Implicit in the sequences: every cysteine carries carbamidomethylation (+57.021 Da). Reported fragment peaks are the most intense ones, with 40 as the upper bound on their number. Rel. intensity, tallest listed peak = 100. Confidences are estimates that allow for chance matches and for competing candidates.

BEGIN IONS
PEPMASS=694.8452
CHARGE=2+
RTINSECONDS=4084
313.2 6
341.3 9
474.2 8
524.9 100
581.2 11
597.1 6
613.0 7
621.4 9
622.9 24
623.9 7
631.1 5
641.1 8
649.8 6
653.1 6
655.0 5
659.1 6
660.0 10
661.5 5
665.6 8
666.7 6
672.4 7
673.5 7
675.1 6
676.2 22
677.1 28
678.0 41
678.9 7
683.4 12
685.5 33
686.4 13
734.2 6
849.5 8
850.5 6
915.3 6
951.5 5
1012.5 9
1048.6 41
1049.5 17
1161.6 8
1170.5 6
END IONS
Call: FAASYDLFLADR - confident
PTMs: none
Chemical formula: C65H93N15O19
Intensity explained: 15%
Backbone bonds with an ion: 5 of 11
Residues the ladder does not order: F1-A2, A3-S4, D6-L7, L9-R12
What each peak is: 474.2 is y4, 621.4 is y5, 685.5 is parent-H2O 2+, 849.5 is y7, 850.5 is y7 13C, 915.3 is b8, 1012.5 is y8, 1170.5 is y10

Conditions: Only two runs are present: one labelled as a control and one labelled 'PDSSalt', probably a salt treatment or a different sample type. Enzyme used for proteolysis: trypsin. MS/MS fragmentation: CID. Fragment m/z values are accurate only to about 0.5.